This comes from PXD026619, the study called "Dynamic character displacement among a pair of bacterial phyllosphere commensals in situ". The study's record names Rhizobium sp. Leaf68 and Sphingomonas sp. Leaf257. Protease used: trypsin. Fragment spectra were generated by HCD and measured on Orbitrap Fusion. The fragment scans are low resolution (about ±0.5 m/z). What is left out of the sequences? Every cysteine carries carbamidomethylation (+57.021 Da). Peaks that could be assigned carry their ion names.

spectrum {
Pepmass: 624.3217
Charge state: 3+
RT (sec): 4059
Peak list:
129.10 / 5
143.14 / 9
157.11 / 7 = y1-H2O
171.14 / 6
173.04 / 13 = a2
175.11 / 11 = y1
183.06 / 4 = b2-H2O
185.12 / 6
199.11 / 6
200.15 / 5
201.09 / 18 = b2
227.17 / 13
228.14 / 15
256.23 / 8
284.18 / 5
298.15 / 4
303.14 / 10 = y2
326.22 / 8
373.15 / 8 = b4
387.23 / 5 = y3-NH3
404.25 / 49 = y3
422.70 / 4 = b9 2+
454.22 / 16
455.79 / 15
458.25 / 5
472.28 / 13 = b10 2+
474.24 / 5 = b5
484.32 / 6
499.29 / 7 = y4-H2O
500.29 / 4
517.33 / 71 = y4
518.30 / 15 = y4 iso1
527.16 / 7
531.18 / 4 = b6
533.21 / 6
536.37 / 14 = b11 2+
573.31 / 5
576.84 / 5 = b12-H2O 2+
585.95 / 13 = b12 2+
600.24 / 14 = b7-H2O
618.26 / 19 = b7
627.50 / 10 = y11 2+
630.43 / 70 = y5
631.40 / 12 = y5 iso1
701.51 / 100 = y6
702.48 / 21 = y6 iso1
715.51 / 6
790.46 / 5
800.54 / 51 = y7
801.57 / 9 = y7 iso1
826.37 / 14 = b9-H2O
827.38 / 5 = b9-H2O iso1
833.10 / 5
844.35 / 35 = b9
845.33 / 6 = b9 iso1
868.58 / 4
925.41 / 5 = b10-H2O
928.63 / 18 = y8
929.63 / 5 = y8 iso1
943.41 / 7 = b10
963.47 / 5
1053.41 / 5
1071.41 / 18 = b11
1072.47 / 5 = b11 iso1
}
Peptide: AEGDTGSPEVQVAILTQR (99%)
Mods: none; Chemical formula: C78H131N23O30; Theoretical neutral mass: 1869.9432 Da; Mass error: +0.0 ppm; Share of listed intensity explained: 79%; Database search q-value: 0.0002; Precursor neutral mass: 1869.943 Da; Order taken from the database: A1-E2, G3-D4, P8-E9